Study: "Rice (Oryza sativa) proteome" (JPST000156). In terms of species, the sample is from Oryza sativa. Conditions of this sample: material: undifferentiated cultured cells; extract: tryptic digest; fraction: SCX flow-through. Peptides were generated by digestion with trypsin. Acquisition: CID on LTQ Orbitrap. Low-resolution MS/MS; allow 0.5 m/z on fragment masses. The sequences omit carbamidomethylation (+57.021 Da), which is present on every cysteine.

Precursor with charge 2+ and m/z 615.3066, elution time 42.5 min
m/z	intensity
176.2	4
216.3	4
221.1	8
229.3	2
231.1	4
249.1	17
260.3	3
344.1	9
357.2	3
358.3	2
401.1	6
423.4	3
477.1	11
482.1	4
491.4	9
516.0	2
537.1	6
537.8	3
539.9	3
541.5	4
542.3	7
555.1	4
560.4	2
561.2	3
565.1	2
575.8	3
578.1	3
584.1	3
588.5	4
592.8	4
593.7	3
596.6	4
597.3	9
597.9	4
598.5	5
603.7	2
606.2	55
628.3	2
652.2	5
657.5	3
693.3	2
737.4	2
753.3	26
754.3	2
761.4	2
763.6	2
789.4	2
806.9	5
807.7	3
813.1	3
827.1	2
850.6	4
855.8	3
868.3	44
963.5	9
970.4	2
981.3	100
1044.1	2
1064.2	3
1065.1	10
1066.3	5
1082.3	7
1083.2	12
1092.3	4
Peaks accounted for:
mz,ion
537.1,y4
652.2,y5
753.3,y6
868.3,y7
981.3,y8
491.4,y8 2+
1082.3,y9
249.1,b2
477.1,b4
578.1,b5
693.3,b6
970.4,b8
1083.2,b9
963.5,y8-H2O
231.1,b2-H2O
344.1,b3-H2O
221.1,a2
606.2,parent-H2O 2+
754.3,y6 isotope
Possible peptides:
- FTLDTDNYIK - very high, 99%
Modified residues: none
Calculated mass: 1228.5976 Da
Explained intensity: 67%
Bonds covered: 8 of 9
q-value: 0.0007
Precursor neutral mass: 1228.599 Da
Order not shown by the fragments: N7-Y8